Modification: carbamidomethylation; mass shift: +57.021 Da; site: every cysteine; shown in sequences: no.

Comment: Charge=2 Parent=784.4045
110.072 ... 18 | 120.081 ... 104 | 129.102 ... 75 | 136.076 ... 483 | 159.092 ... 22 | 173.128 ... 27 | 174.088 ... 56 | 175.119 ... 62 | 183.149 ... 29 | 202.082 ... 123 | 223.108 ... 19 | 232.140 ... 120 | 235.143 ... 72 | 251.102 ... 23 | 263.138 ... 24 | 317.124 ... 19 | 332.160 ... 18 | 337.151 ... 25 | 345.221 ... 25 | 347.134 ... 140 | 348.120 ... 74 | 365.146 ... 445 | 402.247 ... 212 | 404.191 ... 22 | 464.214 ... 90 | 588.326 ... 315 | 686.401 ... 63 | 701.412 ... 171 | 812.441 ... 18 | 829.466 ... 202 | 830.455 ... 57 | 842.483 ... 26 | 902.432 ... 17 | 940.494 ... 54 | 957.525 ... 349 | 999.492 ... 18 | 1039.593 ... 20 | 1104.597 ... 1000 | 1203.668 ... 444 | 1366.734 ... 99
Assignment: NSYVFQQLWGLGR
Confidence: almost certain, 99%
Calculated mass: 1566.7943 Da
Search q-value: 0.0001
Precursor neutral mass: 1566.794 Da
Explained peaks:
  120.081 Imm-F
  136.076 Imm-Y
  159.092 Imm-W
  174.088 a(2)
  175.119 y(1)
  202.082 b(2)
  223.108 internal SY-CO
  232.140 y(2)
  235.143 internal YV-CO
  251.102 internal SY
  263.138 internal YV
  337.151 a(3)
  345.221 y(3)
  347.134 b(3)-H2O
  348.120 b(3)-NH3
  365.146 b(3)
  402.247 y(4)
  404.191 internal FQQ
  464.214 b(4)
  588.326 y(5)
  701.412 y(6)
  812.441 y(7)-NH3
  829.466 y(7)
  940.494 y(8)-NH3
  957.525 y(8)
  1104.597 y(9)
  1203.668 y(10)
  1366.734 y(11)

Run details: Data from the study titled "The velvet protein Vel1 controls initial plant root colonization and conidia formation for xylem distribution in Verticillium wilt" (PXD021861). The sample material stems from Verticillium dahliae JR2. The sample: strain: JR2; material: mycelium; medium: potato dextrose medium; time: 72 h growth; extract: GFP-Trap affinity pull-down. The proteins were cleaved with trypsin. Spectra from Q Exactive HF. Peaks come from MaxQuant's processed lists, in which most multiply charged fragments are given as 1+.